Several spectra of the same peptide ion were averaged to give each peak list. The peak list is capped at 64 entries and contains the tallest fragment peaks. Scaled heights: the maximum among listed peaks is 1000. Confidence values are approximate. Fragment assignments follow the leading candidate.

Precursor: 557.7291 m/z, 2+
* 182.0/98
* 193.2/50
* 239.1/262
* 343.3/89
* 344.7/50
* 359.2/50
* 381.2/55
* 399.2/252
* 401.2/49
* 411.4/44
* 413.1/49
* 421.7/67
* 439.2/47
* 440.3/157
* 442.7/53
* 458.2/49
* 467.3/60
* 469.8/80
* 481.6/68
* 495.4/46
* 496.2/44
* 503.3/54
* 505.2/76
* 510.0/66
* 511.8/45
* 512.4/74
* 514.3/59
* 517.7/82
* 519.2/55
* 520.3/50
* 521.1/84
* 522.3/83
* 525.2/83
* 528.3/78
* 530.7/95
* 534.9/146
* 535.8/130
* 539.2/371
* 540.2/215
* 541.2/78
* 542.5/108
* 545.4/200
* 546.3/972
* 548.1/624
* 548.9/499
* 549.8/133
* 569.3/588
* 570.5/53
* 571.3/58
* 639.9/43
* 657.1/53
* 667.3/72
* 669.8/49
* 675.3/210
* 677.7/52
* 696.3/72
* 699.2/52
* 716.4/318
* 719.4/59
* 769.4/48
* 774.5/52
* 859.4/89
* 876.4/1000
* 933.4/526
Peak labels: 182.0: y1, 239.1: y2, 399.2: y3, 546.3: y4, 675.3: y5, 774.5: y6, 440.3: b4, 569.3: b5, 716.4: b6, 876.4: b7, 933.4: b8, 381.2: y3-H2O, 859.4: b7-NH3
Rank 1: NPEVEFC[+57.0215]GY [0.99]
Monoisotopic mass: 1113.4437 Da; Share of listed intensity explained: 48%; Backbone bonds with an ion: 6 of 8; Order taken from the database: N1-E3

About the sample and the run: The sample material stems from Schizosaccharomyces pombe. How were the ions fragmented? By CID. The fragment scans are low resolution (about ±0.5 m/z).